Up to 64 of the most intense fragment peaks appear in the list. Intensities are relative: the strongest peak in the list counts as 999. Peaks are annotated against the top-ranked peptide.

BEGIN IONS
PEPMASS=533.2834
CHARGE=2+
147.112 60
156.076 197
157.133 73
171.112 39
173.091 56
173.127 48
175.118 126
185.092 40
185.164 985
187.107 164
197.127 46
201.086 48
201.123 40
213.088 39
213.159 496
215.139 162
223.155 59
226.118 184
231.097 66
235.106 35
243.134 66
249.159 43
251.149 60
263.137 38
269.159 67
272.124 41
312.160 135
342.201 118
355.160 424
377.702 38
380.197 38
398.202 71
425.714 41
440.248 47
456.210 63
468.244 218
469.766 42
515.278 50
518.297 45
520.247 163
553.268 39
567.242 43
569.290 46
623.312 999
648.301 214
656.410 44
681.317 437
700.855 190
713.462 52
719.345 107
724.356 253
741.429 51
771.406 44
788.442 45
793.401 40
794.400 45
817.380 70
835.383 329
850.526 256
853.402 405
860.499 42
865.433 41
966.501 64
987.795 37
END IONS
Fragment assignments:
- 156.076: y1
- 185.164: a2
- 213.088: int ET-18
- 213.159: b2
- 215.139: int LE-28
- 226.118: int PQ
- 231.097: int ET
- 243.134: int LE
- 251.149: y2-18
- 269.159: y2
- 312.160: y5^2
- 342.201: b3
- 355.160: int PQE
- 398.202: y3
- 456.210: int ETPQ
- 468.244: int PQEI
- 623.312: y5
- 724.356: y6
- 835.383: y7-18
- 853.402: y7
Assignment: VLETPQEIH
Est. probability: 99%
Close rivals: -
Mods: none; Mass error: +1.9 ppm; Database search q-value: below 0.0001; Taxon: Homo sapiens; Observed mass: 1064.552 Da; Cleavage: one end was not made by the enzyme; Order not shown by the fragments: V1-L2, P5-Q6

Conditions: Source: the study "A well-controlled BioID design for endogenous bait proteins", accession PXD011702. Species sampled: Homo sapiens. Conditions of this sample: strain: HCT116; material: cells; treatment: doxorubicin and biotin; dose: doxorubicin 1 µM; biotin 50 µM; time: 24 h; medium: McCoy's 5A with dialyzed FBS; extract: streptavidin enrichment of biotinylated proteins. Enzymatic digestion was performed using trypsin. The data come from Q Exactive. Multiply charged fragments may be listed at their singly charged m/z, since the data were charge-deconvoluted.